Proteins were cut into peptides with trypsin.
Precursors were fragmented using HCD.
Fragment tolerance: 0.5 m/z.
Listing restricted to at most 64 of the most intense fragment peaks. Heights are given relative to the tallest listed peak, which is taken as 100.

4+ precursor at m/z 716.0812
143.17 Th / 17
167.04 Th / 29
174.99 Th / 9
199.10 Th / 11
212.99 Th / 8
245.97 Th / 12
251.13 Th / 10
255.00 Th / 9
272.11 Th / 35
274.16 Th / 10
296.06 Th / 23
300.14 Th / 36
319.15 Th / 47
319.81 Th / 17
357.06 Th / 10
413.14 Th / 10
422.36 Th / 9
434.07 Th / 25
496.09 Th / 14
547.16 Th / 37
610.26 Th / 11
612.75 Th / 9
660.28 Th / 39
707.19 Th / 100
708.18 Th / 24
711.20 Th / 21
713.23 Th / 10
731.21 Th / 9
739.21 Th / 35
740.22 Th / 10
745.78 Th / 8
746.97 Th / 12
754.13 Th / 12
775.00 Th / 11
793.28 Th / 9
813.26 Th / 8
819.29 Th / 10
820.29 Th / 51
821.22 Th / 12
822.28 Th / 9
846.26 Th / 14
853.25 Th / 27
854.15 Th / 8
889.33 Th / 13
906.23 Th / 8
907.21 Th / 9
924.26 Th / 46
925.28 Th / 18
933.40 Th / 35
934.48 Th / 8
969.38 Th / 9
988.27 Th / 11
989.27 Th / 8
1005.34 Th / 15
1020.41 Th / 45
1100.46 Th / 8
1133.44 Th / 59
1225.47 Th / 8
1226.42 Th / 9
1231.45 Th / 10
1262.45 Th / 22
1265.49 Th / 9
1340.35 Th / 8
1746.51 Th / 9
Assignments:
174.99,y1
319.15,y3
434.07,y4
547.16,y5
274.16,y5++
707.19,y6
820.29,y7
933.40,y8
1225.47,y10
969.38,y16++
1005.34,y17++
296.06,b2
199.10,b3++
496.09,b4
610.26,b5
739.21,b6
853.25,b7
924.26,b8
754.13,b13++
819.29,b14++
906.23,b8-H2O
907.21,b8-NH3
167.04,a1
711.20,a6
708.18,y6 isotope
740.22,b6 isotope
821.22,y7 isotope
854.15,b7 isotope
925.28,b8 isotope
934.48,y8 isotope
Matches:
#1 H(cam)TTVNENAPDQKDEYELLC(cam)LDGSR (confidence 55%)
#2 (cam)-HTTVNENAPDQKDEYELLC(cam)LDGSR (confidence 30%)